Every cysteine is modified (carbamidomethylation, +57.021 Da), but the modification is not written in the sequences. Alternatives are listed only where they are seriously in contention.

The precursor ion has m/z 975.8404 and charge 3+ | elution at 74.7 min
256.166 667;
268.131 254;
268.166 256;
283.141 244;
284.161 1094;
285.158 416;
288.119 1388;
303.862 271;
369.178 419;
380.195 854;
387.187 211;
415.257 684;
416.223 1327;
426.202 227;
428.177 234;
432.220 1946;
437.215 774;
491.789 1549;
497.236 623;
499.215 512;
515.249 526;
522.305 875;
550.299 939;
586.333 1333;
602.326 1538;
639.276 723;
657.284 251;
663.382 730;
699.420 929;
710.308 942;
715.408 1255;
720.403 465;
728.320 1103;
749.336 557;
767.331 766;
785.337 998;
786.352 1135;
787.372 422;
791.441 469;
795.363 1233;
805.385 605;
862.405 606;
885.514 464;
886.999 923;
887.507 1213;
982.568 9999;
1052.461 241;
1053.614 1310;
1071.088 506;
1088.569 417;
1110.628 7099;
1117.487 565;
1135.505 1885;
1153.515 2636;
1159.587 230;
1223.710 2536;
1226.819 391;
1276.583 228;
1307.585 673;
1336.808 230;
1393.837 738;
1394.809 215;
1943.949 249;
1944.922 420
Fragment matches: 432.22 is y(4); 602.33 is y(6) +GL; 715.41 is y(7) +L; 885.51 is y(9) +GI; 982.57 is y(10) +P; 491.79 is y(10)^2+; 1053.61 is y(11) +A; 1110.63 is y(12) +G; 1223.71 is y(13) +L; 1336.81 is y(14) +L; 887.00 is y(19)^2+; 1071.09 is y(23)^2+; 428.18 is b(5); 499.22 is b(6) +A; 657.28 is b(8) +GT; 728.32 is b(9) +A; 785.34 is b(10) +G; 1052.46 is b(13) +PP[+15.9949]G; 1153.52 is b(14) +T; 1307.59 is b(16) +PG; 1943.95 is b(23); 639.28 is b(8)-H2O; 710.31 is b(9)-H2O; 767.33 is b(10)-H2O; 1135.51 is b(14)-H2O; 268.13 is int. GPP[+15.9949]; 268.17 is int. PGI; 283.14 is int. GPQ; 284.16 is int. GLP[+15.9949]; 369.18 is int. PP[+15.9949]GT; 380.20 is int. PGPQ; 426.20 is int. P[+15.9949]GTPG; 437.22 is int. PGPQG; 550.30 is int. PGPQGL; 887.51 is y(19)^2+ M+1
Best match: GPSGEAGTAGPP[+15.9949]GTPGPQGLLGAPGILGLP[+15.9949]GSR (confidence 70%)

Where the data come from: Sample origin: Homo sapiens. The sample: material: dermis (de-epithelialized skin); extract: 4 M guanidine hydrochloride (integral ECM fraction). Protein digestion was performed with trypsin. Spectrometer: Q Exactive.